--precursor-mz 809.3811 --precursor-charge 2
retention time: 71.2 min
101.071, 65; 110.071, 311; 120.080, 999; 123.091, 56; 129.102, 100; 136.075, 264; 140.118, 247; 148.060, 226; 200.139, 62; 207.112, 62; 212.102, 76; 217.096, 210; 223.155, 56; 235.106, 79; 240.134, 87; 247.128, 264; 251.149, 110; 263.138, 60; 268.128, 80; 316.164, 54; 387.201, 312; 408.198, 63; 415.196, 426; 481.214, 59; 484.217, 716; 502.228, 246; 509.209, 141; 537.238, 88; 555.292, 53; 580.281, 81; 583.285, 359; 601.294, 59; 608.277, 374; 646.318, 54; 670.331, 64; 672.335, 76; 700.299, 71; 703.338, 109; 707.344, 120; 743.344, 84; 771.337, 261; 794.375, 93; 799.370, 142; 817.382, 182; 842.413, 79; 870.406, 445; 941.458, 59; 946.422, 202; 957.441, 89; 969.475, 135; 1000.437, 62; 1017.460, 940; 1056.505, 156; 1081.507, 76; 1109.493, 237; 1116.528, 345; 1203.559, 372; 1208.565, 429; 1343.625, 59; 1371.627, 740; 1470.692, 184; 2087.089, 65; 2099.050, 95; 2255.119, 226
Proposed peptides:
- [Gln->pyro-Glu]-QGVFSVAENGHVYVE (0.99)
Modified residues: cyclisation to pyroglutamate on the N-terminus | Formula: C73H104N18O24 | Calculated mass: 1616.7471 Da | Mass error: +0.3 ppm | Intensity explained: 72% | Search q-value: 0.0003 | From protein: Transforming growth factor beta receptor type 3 (TGFBR3, A0A3Q1M0W4) | Location: 619-633 | Species: Bos taurus | Measured neutral mass: 1616.748 Da | Order taken from the database: Q1-V3
Assignments:
m/z 101.071: imm Q
m/z 110.071: imm H
m/z 120.080: imm F
m/z 136.075: imm Y
m/z 148.060: y1
m/z 207.112: FS-CO internal
m/z 217.096: FS-H2O internal
m/z 235.106: FS internal
m/z 240.134: a3
m/z 247.128: y2
m/z 263.138: VY internal
m/z 268.128: b3
m/z 387.201: a4
m/z 408.198: NGHV internal
m/z 415.196: b4
m/z 484.217: b5-H2O
m/z 502.228: b5
m/z 583.285: b6-H2O
m/z 601.294: b6
m/z 646.318: y5
m/z 672.335: b7
m/z 703.338: y6
m/z 799.370: y7-H2O
m/z 817.382: y7
m/z 946.422: y8
m/z 1000.437: y9-NH3
m/z 1017.460: y9
m/z 1081.507: a11
m/z 1109.493: b11
m/z 1116.528: y10
m/z 1203.559: y11
m/z 1208.565: b12
m/z 1343.625: a13
m/z 1371.627: b13
m/z 1470.692: b14

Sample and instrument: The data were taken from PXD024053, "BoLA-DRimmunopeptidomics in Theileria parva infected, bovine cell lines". The analysed material came from Bos taurus. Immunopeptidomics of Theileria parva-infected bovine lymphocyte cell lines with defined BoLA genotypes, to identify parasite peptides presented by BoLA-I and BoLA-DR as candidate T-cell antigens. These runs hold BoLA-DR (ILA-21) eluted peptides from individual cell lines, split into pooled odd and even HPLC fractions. These are peptides measured without any protease digest.